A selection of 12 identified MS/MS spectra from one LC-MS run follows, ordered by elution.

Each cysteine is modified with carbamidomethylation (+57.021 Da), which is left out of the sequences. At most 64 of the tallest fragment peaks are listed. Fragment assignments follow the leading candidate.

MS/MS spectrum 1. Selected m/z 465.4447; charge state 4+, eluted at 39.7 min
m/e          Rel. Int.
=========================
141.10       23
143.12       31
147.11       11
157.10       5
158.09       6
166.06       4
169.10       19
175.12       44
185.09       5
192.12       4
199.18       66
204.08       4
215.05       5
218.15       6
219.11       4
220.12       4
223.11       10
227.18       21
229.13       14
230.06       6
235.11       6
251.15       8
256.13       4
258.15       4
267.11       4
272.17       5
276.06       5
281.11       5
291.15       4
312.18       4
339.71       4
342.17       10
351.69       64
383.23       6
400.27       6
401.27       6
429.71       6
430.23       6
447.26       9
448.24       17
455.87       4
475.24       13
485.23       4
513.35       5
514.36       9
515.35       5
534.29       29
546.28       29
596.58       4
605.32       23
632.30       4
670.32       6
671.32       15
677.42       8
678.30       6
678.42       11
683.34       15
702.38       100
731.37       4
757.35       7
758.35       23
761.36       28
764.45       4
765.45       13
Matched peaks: y1 (175.12), y2 (312.18), y3 (475.24), y4 (546.28), y5 (683.34), y5 2+ (342.17), y11 3+ (455.87), y14 3+ (596.58), y1-NH3 (158.09), a2 (204.08)
Putative IDs:
#1 ACDFHEDDSVHAYHR: 0.99
PTMs: only the fixed ones

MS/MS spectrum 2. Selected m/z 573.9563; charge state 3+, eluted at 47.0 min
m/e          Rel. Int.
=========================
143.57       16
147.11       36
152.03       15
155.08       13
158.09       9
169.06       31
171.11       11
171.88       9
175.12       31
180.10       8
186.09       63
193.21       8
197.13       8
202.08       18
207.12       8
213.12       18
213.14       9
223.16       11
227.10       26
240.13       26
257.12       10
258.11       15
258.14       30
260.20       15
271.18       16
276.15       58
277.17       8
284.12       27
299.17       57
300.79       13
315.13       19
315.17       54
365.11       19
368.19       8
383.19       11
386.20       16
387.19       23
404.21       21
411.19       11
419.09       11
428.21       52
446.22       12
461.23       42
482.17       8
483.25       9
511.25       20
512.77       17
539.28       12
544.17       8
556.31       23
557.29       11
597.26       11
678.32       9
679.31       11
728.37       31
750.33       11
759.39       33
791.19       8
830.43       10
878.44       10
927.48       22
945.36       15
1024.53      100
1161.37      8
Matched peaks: y1 (147.11), y6 (759.39), y7 (830.43), y8 (927.48), y9 (1024.53), y9 2+ (512.77), b2 (186.09), b3 (257.12), b5 (411.19), b7 (597.26), y4-H2O 2+ (258.14), b2-NH3 (169.06), b8-H2O (678.32), b8-NH3 (679.31), a2 (158.09), int. GPE (284.12), int. PEGV (383.19), int. EEK (387.19)
Putative IDs:
#1 GQAGPEGVPPAPEEEKK: 0.95
PTMs: none

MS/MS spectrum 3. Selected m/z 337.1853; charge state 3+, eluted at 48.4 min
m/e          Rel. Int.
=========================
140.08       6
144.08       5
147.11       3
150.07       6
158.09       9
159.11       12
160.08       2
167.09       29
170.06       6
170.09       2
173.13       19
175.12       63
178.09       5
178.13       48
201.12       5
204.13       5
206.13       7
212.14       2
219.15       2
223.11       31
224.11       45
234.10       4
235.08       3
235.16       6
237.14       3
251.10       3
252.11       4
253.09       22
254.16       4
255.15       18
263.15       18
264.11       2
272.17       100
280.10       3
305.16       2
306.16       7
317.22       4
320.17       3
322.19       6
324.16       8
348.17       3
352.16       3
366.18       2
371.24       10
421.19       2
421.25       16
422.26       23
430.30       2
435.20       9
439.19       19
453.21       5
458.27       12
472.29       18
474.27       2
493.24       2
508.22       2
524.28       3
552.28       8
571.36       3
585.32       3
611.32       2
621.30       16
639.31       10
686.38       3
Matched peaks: y1 (175.12), y2 (272.17), y3 (371.24), y4 (458.27), y5 (571.36), y6 (686.38), b3 (324.16), b4 (439.19), b5 (552.28), b6 (639.31), y1-NH3 (158.09), y2-H2O (254.16), y2-NH3 (255.15), b3-H2O (306.16), b6-H2O (621.30), a2 (159.11), a5 (524.28), a6 (611.32), int. LS-CO (173.13), int. LS (201.12), int. VH (237.14), int. HD (253.09), int. VHD (352.16), int. HDL (366.18), int. HDLS (453.21)
Putative IDs:
#1 SVHDLSVPR: 0.99
PTMs: none

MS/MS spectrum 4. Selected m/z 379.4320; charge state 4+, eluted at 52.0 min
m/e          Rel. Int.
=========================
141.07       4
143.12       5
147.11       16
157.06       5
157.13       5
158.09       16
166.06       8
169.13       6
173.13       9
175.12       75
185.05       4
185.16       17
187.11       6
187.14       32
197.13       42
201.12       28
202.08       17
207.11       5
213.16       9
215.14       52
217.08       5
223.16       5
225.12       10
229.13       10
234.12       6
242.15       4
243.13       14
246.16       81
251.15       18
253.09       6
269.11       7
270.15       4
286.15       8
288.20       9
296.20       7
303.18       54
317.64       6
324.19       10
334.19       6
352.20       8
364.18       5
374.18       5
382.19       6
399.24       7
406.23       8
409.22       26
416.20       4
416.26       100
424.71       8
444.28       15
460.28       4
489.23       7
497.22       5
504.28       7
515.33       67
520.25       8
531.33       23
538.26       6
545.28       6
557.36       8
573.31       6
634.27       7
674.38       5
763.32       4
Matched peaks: y1 (175.12), y2 (246.16), y3 (409.22), y4 (538.26), b2 (215.14), b3 (352.20), b7 2+ (424.71), b8 2+ (489.23), y1-NH3 (158.09), y2-NH3 (229.13), y4-H2O (520.25), b2-H2O (197.13), b3-H2O (334.19), a2 (187.14), int. LHM (382.19), int. MLHD (497.22)
Putative IDs:
#1 TLHMLHDEEYAR: 0.99
PTMs: none

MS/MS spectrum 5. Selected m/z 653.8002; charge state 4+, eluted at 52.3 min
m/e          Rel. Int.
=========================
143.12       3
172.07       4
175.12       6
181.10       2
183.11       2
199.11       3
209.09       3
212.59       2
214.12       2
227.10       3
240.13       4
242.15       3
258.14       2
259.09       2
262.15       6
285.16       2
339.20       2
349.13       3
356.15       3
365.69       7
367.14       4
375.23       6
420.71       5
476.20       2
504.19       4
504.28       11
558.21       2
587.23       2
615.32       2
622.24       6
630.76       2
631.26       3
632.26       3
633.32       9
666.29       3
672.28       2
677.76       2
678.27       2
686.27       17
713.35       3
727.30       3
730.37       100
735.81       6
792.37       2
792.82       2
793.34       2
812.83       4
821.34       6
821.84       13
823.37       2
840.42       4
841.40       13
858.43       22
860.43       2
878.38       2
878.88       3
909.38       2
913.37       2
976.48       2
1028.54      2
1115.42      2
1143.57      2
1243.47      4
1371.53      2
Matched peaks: y1 (175.12), y2 (262.15), y3 (375.23), y4 (504.28), y5 (633.32), y6 (730.37), y6 2+ (365.69), y7 (858.43), y9 (1028.54), b3 (367.14), b4 (504.19), b5 (632.26), b8 (913.37), b10 (1115.42), b10 2+ (558.21), b12 (1243.47), b12 2+ (622.24), b13 (1371.53), b13 2+ (686.27), b14 2+ (735.81), b15 2+ (792.82), b16 2+ (821.34), y5-H2O (615.32), y6-NH3 (713.35), y7-H2O (840.42), y7-NH3 (841.40), y7-H2O 2+ (420.71), b3-H2O (349.13), b13-NH3 2+ (677.76), b14-NH3 2+ (727.30), b16-NH3 2+ (812.83), a4 (476.20), int. NG (172.07), int. PE-CO (199.11), int. PE-H2O (209.09), int. VN (214.12), int. PE (227.10), int. IQ (242.15), int. EE (259.09), int. NGI (285.16), int. IQP (339.20), int. PEE (356.15)
Putative IDs:
#1 DNHHQGSHSDGAQVNGIQPEEISR: 0.99
PTMs: none

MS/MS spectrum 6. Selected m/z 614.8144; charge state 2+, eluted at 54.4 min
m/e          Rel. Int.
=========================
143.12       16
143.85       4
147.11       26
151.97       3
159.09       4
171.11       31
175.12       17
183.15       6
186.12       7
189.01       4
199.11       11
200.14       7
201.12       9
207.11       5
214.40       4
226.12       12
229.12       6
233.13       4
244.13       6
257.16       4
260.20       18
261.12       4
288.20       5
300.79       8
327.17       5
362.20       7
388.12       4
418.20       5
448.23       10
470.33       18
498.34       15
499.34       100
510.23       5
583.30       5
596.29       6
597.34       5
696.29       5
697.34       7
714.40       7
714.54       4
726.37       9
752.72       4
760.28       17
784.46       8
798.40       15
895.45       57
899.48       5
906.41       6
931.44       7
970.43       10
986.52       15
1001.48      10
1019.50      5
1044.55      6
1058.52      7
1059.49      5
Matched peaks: y1 (147.11), y3 (362.20), y5 (596.29), y6 (697.34), y7 (798.40), y8 (895.45), y8 2+ (448.23), y9 (1058.52), b2 (171.11), y2-H2O (257.16), a2 (143.12)
Putative IDs:
#1 VAYPTTYASQK: 0.99
PTMs: none

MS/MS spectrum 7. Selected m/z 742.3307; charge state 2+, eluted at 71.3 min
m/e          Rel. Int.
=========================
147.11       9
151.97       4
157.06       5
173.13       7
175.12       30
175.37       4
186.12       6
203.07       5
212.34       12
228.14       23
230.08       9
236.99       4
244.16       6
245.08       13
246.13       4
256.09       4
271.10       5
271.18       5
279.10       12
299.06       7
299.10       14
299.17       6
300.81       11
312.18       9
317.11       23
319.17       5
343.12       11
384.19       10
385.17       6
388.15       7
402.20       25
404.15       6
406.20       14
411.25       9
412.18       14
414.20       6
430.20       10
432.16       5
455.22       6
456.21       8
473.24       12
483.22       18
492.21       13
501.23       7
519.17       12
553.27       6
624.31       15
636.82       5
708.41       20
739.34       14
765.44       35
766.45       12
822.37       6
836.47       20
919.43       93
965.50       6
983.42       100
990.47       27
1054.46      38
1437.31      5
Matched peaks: y1 (175.12), y3 (319.17), y4 (406.20), y5 (553.27), y6 (624.31), y7 (739.34), y9 (983.42), y9 2+ (492.21), y10 (1054.46), b2 (203.07), b4 (317.11), b5 (430.20), b6 (501.23), y9-CH4SO (919.43), y10-CH4SO (990.47), b4-H2O (299.10), b5-H2O (412.18), b6-H2O (483.22), a5 (402.20), a6 (473.24), int. GGL (228.14), int. DGG (230.08), int. GGLA (299.17)
Putative IDs:
#1 SDGGLAPM(ox)DAFSGSR: 0.99
PTMs: oxidation on M8

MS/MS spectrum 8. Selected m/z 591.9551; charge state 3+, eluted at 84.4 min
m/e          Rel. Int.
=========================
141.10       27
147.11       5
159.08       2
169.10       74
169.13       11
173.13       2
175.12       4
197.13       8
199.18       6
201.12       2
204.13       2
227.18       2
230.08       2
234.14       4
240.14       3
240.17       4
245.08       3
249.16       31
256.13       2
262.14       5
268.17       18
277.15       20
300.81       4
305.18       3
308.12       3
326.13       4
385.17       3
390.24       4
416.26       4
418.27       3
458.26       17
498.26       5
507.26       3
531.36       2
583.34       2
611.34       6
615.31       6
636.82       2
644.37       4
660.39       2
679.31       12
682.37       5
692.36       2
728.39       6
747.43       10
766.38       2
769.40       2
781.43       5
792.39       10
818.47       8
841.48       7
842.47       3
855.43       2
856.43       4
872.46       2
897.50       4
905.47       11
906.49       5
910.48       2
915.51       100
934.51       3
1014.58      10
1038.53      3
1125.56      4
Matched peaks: y1 (175.12), y3 (416.26), y5 (644.37), y6 (781.43), y7 (910.48), y9 (1038.53), y10 (1125.56), y11 2+ (636.82), b2 (159.08), b3-H2O (240.14)
Putative IDs:
#1 GTVDEFSGAEHIDQLR: 0.90
PTMs: none
Probably co-isolated: APVPASELLASK [z=2] - y1 (147.11), b2 (169.10), y2 (234.14), b3 (268.17), y3 (305.18), y4 (418.27), y7 (747.43), y8 (818.47), y9 (915.51), y10 (1014.58)

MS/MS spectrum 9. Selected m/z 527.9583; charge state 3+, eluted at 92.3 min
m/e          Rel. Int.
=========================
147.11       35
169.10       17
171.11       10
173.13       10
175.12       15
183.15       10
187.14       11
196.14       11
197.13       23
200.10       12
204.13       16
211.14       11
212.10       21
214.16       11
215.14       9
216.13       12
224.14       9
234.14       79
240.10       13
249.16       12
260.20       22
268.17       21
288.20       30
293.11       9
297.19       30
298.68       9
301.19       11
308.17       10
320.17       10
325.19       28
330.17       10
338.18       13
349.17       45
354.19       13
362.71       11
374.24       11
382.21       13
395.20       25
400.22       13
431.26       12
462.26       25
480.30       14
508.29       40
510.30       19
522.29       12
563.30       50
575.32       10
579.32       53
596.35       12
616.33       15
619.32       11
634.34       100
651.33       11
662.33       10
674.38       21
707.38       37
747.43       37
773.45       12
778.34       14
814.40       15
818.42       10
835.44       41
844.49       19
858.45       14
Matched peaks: y1 (147.11), y2 (234.14), y3 (349.17), y4 (462.26), y5 (563.30), y6 (634.34), y7 (747.43), b3 (338.18), b4 (395.20), b5 (508.29), b6 (579.32), b7 (707.38), b7 2+ (354.19), b8 (835.44), y2-H2O (216.13), y6-H2O (616.33), y8-NH3 (858.45), b3-H2O (320.17), b8-NH3 (818.42), a2 (173.13), a5 (480.30), int. GL (171.11), int. TI-CO (187.14), int. TI-H2O (197.13), int. AQ (200.10), int. TI (215.14), int. TID (330.17)
Putative IDs:
#1 SLHGLAQQLATIDSK: 0.99
PTMs: none
Probably co-isolated: LPAVVTADLR [z=2] - y1 (175.12), b2 (211.14), y2 (288.20), y5 (575.32), y6 (674.38), y7 (773.45), y8 (844.49)

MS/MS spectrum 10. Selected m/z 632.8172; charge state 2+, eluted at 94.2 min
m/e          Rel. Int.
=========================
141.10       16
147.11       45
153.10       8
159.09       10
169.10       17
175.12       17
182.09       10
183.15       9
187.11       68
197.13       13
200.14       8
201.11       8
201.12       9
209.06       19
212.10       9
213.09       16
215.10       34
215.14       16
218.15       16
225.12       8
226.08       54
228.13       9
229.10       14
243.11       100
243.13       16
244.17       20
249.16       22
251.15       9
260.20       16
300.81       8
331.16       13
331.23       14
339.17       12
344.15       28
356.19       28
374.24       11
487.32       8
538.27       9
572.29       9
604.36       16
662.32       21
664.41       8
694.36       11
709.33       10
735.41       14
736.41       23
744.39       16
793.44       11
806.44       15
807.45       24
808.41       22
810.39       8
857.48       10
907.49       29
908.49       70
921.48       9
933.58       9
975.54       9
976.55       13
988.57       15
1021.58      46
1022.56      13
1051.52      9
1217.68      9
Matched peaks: y1 (147.11), y2 (244.17), y4 (538.27), y6 (694.36), y7 (808.41), y8 (921.48), b2 (215.10), b3 (344.15), y6-NH3 2+ (339.17), y8-CH4SO (857.48), a2 (187.11)
Putative IDs:
#1 DVEINGVFM(ox)PK: 0.99
PTMs: oxidation on M9
Probably co-isolated: NQLTAMSSVLAK [z=2] - y2 (218.15), b2 (243.11), y3 (331.23), b3 (356.19), y6 (604.36), y7 (735.41), y8 (806.44), y9 (907.49)

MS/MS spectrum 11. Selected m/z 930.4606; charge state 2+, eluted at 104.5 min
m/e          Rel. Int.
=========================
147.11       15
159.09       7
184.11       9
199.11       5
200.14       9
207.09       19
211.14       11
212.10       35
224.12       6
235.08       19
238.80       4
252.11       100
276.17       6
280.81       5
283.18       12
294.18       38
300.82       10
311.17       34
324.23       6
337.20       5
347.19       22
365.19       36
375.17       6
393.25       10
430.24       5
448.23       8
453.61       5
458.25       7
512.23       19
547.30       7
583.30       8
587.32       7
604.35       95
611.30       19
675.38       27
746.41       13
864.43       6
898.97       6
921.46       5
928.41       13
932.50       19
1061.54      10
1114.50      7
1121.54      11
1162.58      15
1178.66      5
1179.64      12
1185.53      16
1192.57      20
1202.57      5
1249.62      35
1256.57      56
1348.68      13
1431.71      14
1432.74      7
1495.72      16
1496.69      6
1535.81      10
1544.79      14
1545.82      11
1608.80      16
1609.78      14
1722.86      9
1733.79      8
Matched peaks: y1 (147.11), y2 (294.18), y3 (393.25), y5 (604.35), y6 (675.38), y7 (746.41), y8 (932.50), y9 (1061.54), y10 (1162.58), y11 (1249.62), y12 (1348.68), y13 (1495.72), y14 (1608.80), y15 (1722.86), b2 (252.11), b3 (365.19), b4 (512.23), b5 (611.30), b8 (928.41), b9 (1114.50), b10 (1185.53), b11 (1256.57), y2-H2O (276.17), y5-NH3 (587.32), b2-NH3 (235.08), b3-H2O (347.19), b5-CH4SO (547.30), b10-CH4SO (1121.54), b11-CH4SO (1192.57), a2 (224.12), a3 (337.20), a5 (583.30), precursor-H2O 2+ (921.46), int. PN-CO (184.11), int. PN (212.10), int. PNV (311.17), int. NIM(ox) (375.17), imm W (159.09)
Putative IDs:
#1 HNIM(ox)VSTEWAAPNVFK: 0.99
PTMs: oxidation on M4

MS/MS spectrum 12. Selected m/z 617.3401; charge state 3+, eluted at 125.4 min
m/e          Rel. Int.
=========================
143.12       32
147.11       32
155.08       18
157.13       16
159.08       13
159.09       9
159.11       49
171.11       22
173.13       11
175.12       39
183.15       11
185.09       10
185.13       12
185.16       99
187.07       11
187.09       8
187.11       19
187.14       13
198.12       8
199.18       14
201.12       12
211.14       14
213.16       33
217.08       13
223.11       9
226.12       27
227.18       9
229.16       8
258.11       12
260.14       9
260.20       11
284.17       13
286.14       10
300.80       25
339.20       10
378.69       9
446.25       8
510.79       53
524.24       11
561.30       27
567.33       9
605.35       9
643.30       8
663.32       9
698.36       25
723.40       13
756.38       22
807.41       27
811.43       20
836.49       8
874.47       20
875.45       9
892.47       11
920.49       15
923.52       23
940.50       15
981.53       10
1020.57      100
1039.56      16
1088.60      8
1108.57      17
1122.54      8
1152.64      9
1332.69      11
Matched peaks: y1 (175.12), y5 (561.30), y6 (698.36), y7 (811.43), y9 (981.53), b5 (643.30), b6 (756.38), b6 2+ (378.69), b8 (940.50), b9 (1039.56), b10 (1152.64)
Putative IDs:
#1 RHDFSLLAVLHSIGER: 0.99
PTMs: none

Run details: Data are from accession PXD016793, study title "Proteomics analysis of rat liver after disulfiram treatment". The biological material was derived from Rattus norvegicus. Sample details: strain: Sprague-Dawley; material: liver; treatment: disulfiram; dose: 100 mg/kg body weight; medium: standard diet; time: 12 weeks. For digestion, trypsin was used. Note that the data were acquired on Q Exactive with HCD fragmentation.